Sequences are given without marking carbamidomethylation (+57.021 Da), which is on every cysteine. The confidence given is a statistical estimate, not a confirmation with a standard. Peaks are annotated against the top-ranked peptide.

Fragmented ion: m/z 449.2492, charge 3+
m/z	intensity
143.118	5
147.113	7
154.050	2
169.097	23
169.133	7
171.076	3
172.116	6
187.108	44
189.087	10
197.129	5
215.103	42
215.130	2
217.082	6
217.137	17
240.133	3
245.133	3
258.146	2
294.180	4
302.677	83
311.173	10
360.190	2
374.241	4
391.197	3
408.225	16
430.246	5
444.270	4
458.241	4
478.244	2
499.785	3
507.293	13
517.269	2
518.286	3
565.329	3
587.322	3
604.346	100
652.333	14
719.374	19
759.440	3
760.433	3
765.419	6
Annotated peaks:
147.113 → y1 +K
374.241 → y3 +LN
759.440 → y7
444.270 → y8 2+ +K
565.329 → y10 2+ +LE
217.082 → b2 +SE
499.785 → y9-H2O 2+
478.244 → b9-NH3 2+
189.087 → a2
ID: SELEKLQGSLNK [0.90]
Modified residues: none
Calculated monoisotopic mass: 1344.7249 Da
Intensity explained: 9%
Backbone bonds with an ion: 5 of 11
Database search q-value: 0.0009
Order not fixed by the main ion series: S1-E2, L3-E4, L6-S9, L10-N11

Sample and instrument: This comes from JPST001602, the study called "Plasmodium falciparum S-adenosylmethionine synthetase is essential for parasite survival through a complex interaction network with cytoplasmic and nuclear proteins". Sample details: organism: Plasmodium falciparum; strain: NF54; extract: streptavidin pull-down of biotinylated proteins; method: nanoLC-MS/MS Orbitrap Exploris 480 DDA positive mode. Digestion protease: trypsin. Peptides were fragmented with HCD.